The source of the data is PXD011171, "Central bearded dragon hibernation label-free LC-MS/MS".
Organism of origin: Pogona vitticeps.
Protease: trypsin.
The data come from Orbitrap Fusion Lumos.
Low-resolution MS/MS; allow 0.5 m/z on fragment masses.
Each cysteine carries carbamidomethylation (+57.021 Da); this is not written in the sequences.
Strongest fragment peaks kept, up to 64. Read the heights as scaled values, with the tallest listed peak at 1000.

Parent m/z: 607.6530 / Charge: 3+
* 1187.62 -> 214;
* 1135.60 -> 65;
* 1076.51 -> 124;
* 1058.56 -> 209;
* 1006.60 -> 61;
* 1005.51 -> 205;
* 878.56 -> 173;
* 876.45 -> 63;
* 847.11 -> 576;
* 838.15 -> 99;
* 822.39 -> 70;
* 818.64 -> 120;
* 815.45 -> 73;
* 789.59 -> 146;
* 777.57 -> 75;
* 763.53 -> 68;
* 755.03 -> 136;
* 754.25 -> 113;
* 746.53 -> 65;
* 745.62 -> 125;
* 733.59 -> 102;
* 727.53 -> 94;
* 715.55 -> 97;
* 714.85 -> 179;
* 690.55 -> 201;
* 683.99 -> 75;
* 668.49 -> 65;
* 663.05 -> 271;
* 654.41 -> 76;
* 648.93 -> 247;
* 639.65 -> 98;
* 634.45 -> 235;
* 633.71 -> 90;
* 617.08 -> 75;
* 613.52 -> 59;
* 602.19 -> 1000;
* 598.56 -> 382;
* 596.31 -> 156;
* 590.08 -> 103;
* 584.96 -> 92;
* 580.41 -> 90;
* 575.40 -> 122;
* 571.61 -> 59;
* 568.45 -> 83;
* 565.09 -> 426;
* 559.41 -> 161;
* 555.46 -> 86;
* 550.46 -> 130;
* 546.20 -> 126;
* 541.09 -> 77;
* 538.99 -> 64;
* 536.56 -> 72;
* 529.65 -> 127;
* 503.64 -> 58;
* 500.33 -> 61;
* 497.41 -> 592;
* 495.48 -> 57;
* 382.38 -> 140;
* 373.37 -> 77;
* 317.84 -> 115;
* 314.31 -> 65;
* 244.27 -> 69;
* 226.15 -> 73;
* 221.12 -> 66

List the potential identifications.
KGKQIMEQDEHPRPK (99%)

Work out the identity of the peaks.
226.15 [y(2)-H2O] | 244.27 [y(2)] | 314.31 [b(3)] | 317.84 [y(5)(2+)] | 382.38 [y(6)(2+) or y(3)-H2O] | 497.41 [y(4)] | 546.20 [y(13)(3+)] | 555.46 [b(5)] | 565.09 [y(14)(3+)] | 568.45 [y(9)(2+)] | 633.71 [y(10)(2+)] | 634.45 [y(5)] | 663.05 [b(11)(2+)] | 668.49 [b(6)-H2O] | 690.55 [y(11)(2+)] | 745.62 [y(12)-H2O(2+) or y(6)-H2O] | 754.25 [y(12)(2+)] | 763.53 [y(6)] | 789.59 [b(13)(2+)] | 815.45 [b(7)] | 818.64 [y(13)(2+)] | 838.15 [b(14)(2+) or y(14)-H2O(2+)] | 847.11 [y(14)(2+)] | 878.56 [y(7)] | 1058.56 [b(9)] | 1135.60 [y(9)] | 1187.62 [b(10)]

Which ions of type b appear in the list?
b3, b5, b7, b9, b10, b11 and b13.